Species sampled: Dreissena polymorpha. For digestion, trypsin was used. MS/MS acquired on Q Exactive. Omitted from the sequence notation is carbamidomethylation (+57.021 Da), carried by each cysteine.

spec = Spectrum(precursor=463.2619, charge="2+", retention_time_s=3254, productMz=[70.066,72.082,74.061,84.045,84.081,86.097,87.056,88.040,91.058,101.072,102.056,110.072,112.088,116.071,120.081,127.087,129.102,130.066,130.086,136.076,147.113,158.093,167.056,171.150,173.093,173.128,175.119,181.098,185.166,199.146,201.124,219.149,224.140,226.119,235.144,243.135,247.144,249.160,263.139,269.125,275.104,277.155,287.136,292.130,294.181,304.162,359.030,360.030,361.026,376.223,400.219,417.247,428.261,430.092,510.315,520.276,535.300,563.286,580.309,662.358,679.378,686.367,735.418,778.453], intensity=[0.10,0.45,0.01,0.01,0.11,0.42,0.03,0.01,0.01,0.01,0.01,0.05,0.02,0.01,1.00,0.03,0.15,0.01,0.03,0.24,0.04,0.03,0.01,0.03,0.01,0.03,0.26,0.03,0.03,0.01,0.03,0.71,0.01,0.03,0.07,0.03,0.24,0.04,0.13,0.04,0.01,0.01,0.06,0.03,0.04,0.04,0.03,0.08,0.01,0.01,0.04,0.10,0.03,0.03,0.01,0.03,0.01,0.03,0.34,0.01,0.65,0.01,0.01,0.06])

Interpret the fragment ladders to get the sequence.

The precursor sits at m/z 463.2619 with charge 2+, so the neutral mass is 924.509 Da.

y series, read from the C-terminus, beginning at water plus a proton (19.018):
y1 175.119: +156.101 = R
y2 304.162: +129.043 = E
y3 417.247: +113.085 = L/I
y4 580.309: +163.062 = Y
y5 679.378: +99.069 = V
y6 778.453: +99.075 = V
From: last y ion; to: whole peptide (MH+); difference: 147.06 = F

Record: peptide FVVYIER, matched; mass 924.507 Da, calculated. Telling L from I takes more than these masses.

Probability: 0.99
Labelled peaks:
m/z 72.082: imm V
m/z 84.045: imm E-H2O
m/z 86.097: imm L/I
m/z 102.056: imm E
m/z 112.088: imm R-NH3
m/z 120.081: imm F
m/z 136.076: imm Y
m/z 158.093: y1-NH3
m/z 171.150: int VV-CO
m/z 175.119: y1
m/z 199.146: int VV
m/z 219.149: a2
m/z 235.144: int VY-CO
m/z 243.135: int IE
m/z 247.144: b2
m/z 249.160: int YI-CO
m/z 263.139: int VY
m/z 277.155: int YI
m/z 287.136: y2-NH3
m/z 304.162: y2
m/z 376.223: int VYI
m/z 400.219: y3-NH3
m/z 417.247: y3
m/z 563.286: y4-NH3
m/z 580.309: y4
m/z 662.358: y5-NH3
m/z 679.378: y5
m/z 778.453: y6